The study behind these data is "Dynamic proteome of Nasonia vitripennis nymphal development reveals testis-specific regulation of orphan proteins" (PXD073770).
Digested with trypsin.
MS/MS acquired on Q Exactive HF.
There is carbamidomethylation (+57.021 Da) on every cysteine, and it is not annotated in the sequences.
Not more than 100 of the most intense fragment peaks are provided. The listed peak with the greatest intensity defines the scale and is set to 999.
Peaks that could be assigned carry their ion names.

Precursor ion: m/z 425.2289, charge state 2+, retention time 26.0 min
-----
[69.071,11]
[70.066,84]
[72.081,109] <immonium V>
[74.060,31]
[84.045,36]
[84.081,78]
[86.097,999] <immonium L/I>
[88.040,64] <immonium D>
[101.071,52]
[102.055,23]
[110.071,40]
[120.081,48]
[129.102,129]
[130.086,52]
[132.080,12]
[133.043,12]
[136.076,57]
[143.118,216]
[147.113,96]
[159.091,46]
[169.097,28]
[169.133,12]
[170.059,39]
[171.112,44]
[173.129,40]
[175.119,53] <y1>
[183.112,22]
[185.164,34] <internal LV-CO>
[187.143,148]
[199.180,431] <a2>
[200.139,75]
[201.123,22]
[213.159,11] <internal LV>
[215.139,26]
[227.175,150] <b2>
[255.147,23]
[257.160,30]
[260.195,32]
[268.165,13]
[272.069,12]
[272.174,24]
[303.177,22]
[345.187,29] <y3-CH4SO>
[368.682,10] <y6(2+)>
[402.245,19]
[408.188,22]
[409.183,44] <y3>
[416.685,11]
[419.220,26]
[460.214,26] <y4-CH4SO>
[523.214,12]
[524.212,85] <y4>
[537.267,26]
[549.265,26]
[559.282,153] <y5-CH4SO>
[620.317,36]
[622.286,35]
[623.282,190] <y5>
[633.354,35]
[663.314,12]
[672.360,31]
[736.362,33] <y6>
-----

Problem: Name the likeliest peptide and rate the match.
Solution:
  ILVDM[Oxidation]SR, 0.99

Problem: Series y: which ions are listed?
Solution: y1, y3, y4, y5 and y6.

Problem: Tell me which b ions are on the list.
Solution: b2.

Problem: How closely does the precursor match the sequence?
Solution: With a calculated m/z of 425.2286, the error comes to +0.8 ppm.